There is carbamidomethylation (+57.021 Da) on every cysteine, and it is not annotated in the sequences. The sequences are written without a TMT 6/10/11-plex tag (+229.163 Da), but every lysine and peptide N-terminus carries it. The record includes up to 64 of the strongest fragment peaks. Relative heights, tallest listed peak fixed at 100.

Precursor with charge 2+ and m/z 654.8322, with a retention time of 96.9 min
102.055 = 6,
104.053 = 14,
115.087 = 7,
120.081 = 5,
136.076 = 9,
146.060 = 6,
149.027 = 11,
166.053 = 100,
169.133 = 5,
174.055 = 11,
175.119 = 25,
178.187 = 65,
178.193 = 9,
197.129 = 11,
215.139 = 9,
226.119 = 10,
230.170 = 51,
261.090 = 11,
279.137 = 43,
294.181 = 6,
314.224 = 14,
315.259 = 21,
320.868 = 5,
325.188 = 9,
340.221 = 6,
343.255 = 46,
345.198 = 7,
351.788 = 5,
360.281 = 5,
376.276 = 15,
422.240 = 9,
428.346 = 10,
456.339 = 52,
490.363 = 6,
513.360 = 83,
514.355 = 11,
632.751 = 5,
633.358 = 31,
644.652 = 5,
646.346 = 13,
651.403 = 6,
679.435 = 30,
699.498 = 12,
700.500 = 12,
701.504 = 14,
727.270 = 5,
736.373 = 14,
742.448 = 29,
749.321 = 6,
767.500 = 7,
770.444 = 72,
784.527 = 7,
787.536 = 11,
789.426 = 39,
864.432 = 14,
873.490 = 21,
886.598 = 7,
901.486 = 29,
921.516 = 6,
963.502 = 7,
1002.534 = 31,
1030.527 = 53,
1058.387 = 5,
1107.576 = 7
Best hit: LLGPCMEIM(+15.99), 99%
Elemental formula: C53[13C]4H98N11[15N]O16S3
Theoretical neutral mass: 1307.6490 Da
Precursor mass error: +0.6 ppm
Source protein: cAMP-dependent protein kinase type II-beta regulatory subunit (PRKAR2B, P31323)
Residues: 384-392
Peptide ends: one end was not made by the enzyme
Order not fixed by the main ion series: P4-C5
Identified fragments: imm. E = 102.055, imm. M = 104.053, y1+ = 166.053, y2-CH4SO+ = 215.139, tag ion = 230.170, int ME = 261.090, y2+ = 279.137, a1+ = 315.259, b1+ = 343.255, a2+ = 428.346, b2+ = 456.339, b3+ = 513.360, a5+ = 742.448, b5+ = 770.444, a6+ = 873.490, b6+ = 901.486, a7+ = 1002.534, b7+ = 1030.527

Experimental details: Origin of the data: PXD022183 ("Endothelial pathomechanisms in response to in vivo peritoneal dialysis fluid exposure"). Species: Homo sapiens. Peptides were generated by digestion with trypsin. Setup: Q Exactive, HCD.